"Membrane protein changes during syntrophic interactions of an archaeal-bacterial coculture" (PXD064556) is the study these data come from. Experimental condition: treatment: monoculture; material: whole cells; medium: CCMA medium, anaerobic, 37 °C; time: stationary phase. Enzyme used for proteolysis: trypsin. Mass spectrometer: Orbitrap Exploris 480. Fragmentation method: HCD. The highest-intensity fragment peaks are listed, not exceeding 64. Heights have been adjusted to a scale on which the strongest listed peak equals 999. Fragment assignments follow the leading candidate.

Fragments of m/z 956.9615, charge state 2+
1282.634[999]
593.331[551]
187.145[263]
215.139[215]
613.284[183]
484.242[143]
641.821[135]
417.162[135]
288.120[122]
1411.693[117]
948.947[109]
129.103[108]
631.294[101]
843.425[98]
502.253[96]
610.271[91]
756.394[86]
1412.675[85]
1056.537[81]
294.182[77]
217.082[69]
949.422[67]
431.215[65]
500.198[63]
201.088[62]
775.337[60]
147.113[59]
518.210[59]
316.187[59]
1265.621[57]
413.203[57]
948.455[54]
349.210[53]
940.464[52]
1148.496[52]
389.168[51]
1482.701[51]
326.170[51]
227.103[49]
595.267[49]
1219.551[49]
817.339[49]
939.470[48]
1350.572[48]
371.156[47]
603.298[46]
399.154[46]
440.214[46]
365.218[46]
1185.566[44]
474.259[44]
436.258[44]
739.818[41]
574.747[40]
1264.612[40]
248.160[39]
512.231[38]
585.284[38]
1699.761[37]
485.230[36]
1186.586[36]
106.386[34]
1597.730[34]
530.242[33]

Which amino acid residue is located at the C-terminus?
Lysine [K].

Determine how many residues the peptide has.
The peptide is 17 residues long.

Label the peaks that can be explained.
147.113 (y1), 248.160 (y2), 349.210 (y3), 593.331 (y5), 756.394 (y6), 843.425 (y7), 1056.537 (y9), 1282.634 (y11), 641.821 (y11++), 1482.701 (y13), 1597.730 (y14), 215.139 (b2), 316.187 (b3), 431.215 (b4), 502.253 (b5), 631.294 (b6), 129.103 (y1-H2O), 1264.612 (y11-H2O), 413.203 (b4-H2O), 484.242 (b5-H2O), 613.284 (b6-H2O), 187.145 (a2), 474.259 (a5), 603.298 (a6), 948.455 (precursor-NH3++), 201.088 (int AE), 217.082 (int TD), 227.103 (int EP), 288.120 (int TDA), 326.170 (int PEV), 417.162 (int TDAE), 440.214 (int PEVN), 1265.621 (y11-H2O 13C)

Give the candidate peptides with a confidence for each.
1) TLTDAEPEVNSYPFTTK - high
Probably co-isolated: NQRDESSPYAAMQAAFK [z=2] - 294.182 (y2), 365.218 (y3), 436.258 (y4), 1148.496 (b10), 1350.572 (b12)